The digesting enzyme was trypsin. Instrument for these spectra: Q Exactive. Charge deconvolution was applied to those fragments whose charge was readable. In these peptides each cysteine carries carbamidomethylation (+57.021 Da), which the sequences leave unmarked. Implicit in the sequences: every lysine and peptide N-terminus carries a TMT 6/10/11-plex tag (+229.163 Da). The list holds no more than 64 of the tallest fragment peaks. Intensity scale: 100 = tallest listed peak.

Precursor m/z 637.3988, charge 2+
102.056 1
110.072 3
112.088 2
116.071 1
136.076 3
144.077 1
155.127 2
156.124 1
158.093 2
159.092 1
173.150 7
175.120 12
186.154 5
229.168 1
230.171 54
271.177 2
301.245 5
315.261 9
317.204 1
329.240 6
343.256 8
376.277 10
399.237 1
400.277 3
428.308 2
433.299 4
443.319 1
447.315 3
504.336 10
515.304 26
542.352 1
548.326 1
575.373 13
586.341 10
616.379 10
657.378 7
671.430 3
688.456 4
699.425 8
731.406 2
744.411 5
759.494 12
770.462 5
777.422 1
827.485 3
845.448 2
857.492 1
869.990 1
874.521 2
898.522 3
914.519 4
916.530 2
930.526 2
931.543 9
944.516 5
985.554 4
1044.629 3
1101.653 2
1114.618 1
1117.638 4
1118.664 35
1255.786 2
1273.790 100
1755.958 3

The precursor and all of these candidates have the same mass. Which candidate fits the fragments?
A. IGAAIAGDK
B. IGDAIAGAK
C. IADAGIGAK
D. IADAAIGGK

The answer is IGDAIAGAK, option B.

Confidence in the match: near certain
Annotated peaks: y1 (376.277), y2 (447.315), y3 (504.336), y4 (575.373), y5 (688.456), y6 (759.494), y7 (874.521), y8 (931.543), b1 (343.256), b2 (400.277), b3 (515.304), b4 (586.341), b5 (699.425), b6 (770.462), b7 (827.485), b8 (898.522), y5-NH3 (671.430), y7-NH3 (857.492), y8-NH3 (914.519), a1 (315.261), precursor (1273.790), whole tag (230.171)